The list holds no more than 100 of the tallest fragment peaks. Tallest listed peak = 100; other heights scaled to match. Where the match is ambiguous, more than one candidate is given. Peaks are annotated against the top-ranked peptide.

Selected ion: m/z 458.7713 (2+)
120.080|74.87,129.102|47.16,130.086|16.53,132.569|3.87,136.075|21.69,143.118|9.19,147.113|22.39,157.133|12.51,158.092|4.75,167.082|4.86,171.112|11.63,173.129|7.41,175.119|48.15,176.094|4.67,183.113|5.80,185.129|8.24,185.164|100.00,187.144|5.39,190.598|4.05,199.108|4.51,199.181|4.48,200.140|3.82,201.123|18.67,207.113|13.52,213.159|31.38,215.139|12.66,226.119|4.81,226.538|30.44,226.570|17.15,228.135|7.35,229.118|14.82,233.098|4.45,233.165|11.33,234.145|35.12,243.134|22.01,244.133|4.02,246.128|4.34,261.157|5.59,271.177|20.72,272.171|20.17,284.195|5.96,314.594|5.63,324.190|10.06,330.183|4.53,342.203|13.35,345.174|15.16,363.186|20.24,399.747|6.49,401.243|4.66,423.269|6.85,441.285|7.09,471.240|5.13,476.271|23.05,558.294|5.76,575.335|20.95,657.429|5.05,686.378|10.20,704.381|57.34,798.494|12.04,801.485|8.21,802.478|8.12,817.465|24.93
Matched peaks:
- y1-H2O, 129.102
- y1-NH3, 130.086
- y1, 147.113
- a2, 185.164
- EV-CO internal, 201.123
- b2, 213.159
- LE-CO internal, 215.139
- EV internal, 229.118
- y2, 234.145
- LE internal, 243.134
- b3-H2O, 324.190
- b3, 342.203
- y3-H2O, 345.174
- y3, 363.186
- EVLE internal, 471.240
- y4, 476.271
- y5, 575.335
- y6, 704.381
- y7, 817.465
First choice: VLEVLESK
Match probability: 99%
Modifications: none
Calculated mass: 915.5277 Da
Precursor error: +0.4 ppm
Protein match: tRNA pseudouridine synthase A (truA, A0ABX5QPR5)
Residues whose order the peaks leave open: none

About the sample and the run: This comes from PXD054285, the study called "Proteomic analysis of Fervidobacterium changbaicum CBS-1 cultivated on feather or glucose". Origin (species): Fervidobacterium changbaicum. Enzyme used for proteolysis: trypsin. The mass spectrometer was Orbitrap Exploris 480.